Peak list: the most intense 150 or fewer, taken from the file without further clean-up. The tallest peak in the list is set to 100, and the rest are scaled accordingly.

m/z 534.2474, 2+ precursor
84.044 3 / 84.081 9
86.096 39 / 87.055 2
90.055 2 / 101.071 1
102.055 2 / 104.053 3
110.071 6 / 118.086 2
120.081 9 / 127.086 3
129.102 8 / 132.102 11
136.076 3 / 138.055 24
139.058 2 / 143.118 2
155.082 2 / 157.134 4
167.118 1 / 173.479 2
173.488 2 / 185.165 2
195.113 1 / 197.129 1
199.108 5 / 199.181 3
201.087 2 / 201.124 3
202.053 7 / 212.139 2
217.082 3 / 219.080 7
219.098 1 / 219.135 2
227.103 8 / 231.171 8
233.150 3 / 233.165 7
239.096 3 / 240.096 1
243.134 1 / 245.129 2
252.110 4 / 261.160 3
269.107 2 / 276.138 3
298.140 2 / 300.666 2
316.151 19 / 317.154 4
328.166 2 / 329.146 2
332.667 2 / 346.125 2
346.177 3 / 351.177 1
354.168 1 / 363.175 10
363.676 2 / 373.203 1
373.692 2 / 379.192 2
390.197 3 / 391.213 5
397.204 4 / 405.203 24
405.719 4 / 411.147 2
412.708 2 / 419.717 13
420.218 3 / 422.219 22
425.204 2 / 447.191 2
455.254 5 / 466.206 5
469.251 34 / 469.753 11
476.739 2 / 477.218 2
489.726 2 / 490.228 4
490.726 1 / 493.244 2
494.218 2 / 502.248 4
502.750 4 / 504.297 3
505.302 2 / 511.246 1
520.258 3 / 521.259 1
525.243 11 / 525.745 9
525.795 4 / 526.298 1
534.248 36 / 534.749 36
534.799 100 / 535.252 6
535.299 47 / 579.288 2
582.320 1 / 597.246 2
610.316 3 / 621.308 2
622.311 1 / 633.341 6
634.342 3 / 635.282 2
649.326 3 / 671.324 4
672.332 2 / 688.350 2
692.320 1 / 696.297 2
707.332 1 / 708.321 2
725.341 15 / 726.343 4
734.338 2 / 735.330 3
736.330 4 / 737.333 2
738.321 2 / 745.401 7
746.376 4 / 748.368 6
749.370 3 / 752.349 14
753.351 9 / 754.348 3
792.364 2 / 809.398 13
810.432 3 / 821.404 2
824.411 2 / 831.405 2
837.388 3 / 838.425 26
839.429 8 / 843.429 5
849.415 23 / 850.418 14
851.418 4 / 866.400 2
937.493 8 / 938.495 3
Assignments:
y1 90.055
y2 219.098
y3 316.151
y4 447.191
y7 792.364
b2 276.138
b4 520.258
b5 621.308
b6 752.349
b7 2+ 425.204
b8 2+ 489.726
y2-H2O 201.087
y3-H2O 298.140
b2-CH4SO 212.139
b4-H2O 502.248
b6-CH4SO 688.350
b6-H2O 734.338
parent-H2O 2+ 525.243
parent 2+ 534.248
E-H2O immonium 84.044
K-NH3 immonium 84.081
E immonium 102.055
M immonium 104.053
F immonium 120.081
y3 M+1 317.154
b4 M+1 521.259
parent-H2O 2+ M+1 525.745
parent 2+ M+1 534.749
parent 2+ M+2 535.252
b5 M+1 622.311
b6 M+1 753.351
b6 M+2 754.348
Shortlist:
#1 KM[+15.9949]PFTMPEA - 99%
Modifications: oxidation on M2
Molecular formula: C47H74N10O14S2
Calculated mass: 1066.4827 Da
Mass error: -2.3 ppm
Backbone bonds with an ion: 6 of 8
Source protein: Zinc finger CCCH domain-containing protein 7A (ZC3H7A, Q8IWR0)
Protein positions: 265-273
Order not shown by the fragments: K1-M2, P3-F4
Likely co-fragmented peptide: KMHNVDIVL, 2+, precursor 534.80. Ions: y1 132.102, y2 231.171, b3 397.204, b4 511.246, b5 610.316, b6 725.341, b7 838.425, b8 937.493

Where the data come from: The sample derives from Homo sapiens. Sample details: run type: fraction series; strain: SK-N-MC expressing HLA-A*02:01; material: cells; health: Ewing sarcoma; treatment: interferon gamma; dose: 100 IU/mL; time: 24 h; extract: HLA class I peptides (bb7.2 immunoprecipitation); fraction: 2. Protease: none. Spectra were recorded on Orbitrap Fusion using HCD fragmentation.